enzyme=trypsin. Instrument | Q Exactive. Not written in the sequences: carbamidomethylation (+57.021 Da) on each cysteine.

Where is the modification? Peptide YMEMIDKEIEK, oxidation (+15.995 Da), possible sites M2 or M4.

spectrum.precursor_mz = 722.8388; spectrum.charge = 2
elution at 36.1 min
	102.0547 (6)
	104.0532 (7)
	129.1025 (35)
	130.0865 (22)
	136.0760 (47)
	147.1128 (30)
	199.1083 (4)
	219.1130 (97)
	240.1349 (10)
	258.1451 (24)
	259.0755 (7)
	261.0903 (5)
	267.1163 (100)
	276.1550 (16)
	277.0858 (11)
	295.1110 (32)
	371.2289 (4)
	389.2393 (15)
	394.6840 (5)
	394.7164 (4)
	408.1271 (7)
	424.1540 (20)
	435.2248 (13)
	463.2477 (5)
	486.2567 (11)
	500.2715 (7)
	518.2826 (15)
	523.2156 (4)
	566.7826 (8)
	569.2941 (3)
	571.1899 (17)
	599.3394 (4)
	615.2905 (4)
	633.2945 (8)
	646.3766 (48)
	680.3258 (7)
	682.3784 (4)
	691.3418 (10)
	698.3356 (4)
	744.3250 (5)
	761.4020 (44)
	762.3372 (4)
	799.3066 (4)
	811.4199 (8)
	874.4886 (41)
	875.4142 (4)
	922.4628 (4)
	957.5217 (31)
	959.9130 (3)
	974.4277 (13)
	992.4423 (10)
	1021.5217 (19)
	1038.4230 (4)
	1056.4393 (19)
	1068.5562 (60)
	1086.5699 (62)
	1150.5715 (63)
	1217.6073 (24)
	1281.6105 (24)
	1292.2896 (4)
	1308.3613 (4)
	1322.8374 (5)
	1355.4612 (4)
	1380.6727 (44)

Checked against b2 at 295.1110, b3 at 424.1540 and y9 at 1150.5715: M4 fits, no fit for M2. M4 is the site: YMEM(ox)IDKEIEK.

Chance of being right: 99%
Fragment ions: imm(E) 102.0547 | imm(M) 104.0532 | y1-18 129.1025 | y1-17 130.0865 | imm(Y) 136.0760 | y1 147.1128 | y2-18 258.1451 | internal-EM(ox)-18 259.0755 | internal-ME 261.0903 | a2 267.1163 | y2 276.1550 | internal-EM(ox) 277.0858 | b2 295.1110 | y3-18 371.2289 | y3 389.2393 | internal-MEM(ox) 408.1271 | b3 424.1540 | internal-IDKE 486.2567 | y4-18 500.2715 | y4 518.2826 | y9-18(2+) 566.7826 | b4 571.1899 | y5 646.3766 | y6 761.4020 | b6 799.3066 | y7 874.4886 | y8-64 957.5217 | b8-64 992.4423 | y8 1021.5217 | b8-18 1038.4230 | b8 1056.4393 | y9-64 1086.5699 | y9 1150.5715 | y10-64 1217.6073 | y10 1281.6105